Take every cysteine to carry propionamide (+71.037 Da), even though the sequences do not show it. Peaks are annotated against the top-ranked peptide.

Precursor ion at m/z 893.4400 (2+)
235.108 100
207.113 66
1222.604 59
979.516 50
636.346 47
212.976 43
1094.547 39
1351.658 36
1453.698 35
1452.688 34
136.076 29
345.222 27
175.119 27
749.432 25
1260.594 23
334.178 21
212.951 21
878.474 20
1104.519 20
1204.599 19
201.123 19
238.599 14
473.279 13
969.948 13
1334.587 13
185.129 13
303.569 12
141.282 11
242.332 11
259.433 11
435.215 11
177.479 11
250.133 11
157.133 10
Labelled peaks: 136.08 imm. Y, 175.12 y(1), 201.12 int(VT), 207.11 a(2), 235.11 b(2), 334.18 b(3), 345.22 y(3), 435.22 b(4), 473.28 y(4), 636.35 y(5), 749.43 y(6), 878.47 y(7), 979.52 y(8), 1094.55 y(9), 1204.60 y(10)-H2O, 1222.60 y(10), 1351.66 y(11), 1452.69 y(12), 1453.70 y(12) M+1
Possible peptides:
* AYVTEQDTEIYQGIR 0.99
Formula: C78H120N20O28
Backbone bonds with an ion: 12 of 14
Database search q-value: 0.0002
Taxon: Bos taurus
Precursor neutral mass: 1784.865 Da
Residues whose order the peaks leave open: A1-Y2, G13-I14

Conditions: Sample: Bos taurus. Sample conditions: strain: German Holstein; material: kidney cortex and medulla; medium: total mixed ration, 15% crude protein. Enzyme: trypsin. For these measurements the instrument was Q Exactive HF.